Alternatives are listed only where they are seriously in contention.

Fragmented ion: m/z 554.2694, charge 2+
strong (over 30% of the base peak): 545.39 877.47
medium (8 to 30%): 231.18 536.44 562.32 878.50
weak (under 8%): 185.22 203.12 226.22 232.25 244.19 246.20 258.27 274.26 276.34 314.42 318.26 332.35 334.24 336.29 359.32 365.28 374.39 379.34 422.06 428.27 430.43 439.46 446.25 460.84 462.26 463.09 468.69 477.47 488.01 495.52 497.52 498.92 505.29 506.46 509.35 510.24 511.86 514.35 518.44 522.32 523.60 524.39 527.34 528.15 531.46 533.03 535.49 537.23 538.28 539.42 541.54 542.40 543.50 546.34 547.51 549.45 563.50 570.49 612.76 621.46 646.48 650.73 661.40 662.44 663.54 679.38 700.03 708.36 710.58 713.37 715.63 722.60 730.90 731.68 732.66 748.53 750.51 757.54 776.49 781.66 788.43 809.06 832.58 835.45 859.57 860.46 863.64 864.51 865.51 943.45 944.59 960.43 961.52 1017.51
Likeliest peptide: TETNISWEK
Match probability: 0.99
Chemical formula: C48H74N12O18
Monoisotopic mass: 1106.5244 Da
Explained intensity: 47%
Bond coverage: 4 of 8
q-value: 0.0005
Stretches of unproven order: T1-E2, N4-I5, W7-K9
Assigned peaks:
203.12  a2
231.18  b2
258.27  y2-H2O
332.35  b3
428.27  b4-H2O
462.26  y3
463.09  y3 13C
545.39  precursor-H2O^2
549.45  y4
776.49  y6
877.47  y7
878.50  y7 13C

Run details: Species in the dataset: Bathymodiolus thermophilus and Bathymodiolus azoricus. Recorded for this sample: material: gill tissue. The proteins had been digested by trypsin. Low-resolution MS/MS; allow 0.5 m/z on fragment masses.